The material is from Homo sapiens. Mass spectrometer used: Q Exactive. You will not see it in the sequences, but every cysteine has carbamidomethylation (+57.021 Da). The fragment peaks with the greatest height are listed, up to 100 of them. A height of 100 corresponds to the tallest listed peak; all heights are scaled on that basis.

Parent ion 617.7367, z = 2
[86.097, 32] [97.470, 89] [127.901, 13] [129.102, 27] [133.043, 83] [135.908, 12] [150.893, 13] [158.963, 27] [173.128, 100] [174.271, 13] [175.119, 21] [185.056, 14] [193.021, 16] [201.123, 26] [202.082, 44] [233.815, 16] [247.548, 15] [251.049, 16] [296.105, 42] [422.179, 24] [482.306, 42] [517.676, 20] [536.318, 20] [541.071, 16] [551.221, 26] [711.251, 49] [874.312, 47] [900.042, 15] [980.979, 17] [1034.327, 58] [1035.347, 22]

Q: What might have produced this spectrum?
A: SLCYCESCR (very high)

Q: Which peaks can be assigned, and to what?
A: 175.12 is y_1 | 422.18 is y_3 | 551.22 is y_4 | 711.25 is y_5 | 874.31 is y_6 | 517.68 is y_7(2+) | 201.12 is b_2 | 173.13 is a_2 | 86.10 is immonium L/I | 133.04 is immonium C(cam)

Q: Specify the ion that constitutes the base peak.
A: The peak at m/z 173.128 is a_2: the first 2 residues (SL), charge 1+, minus CO.

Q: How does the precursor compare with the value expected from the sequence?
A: Calculated m/z 617.7361 implies an error of +1.0 ppm.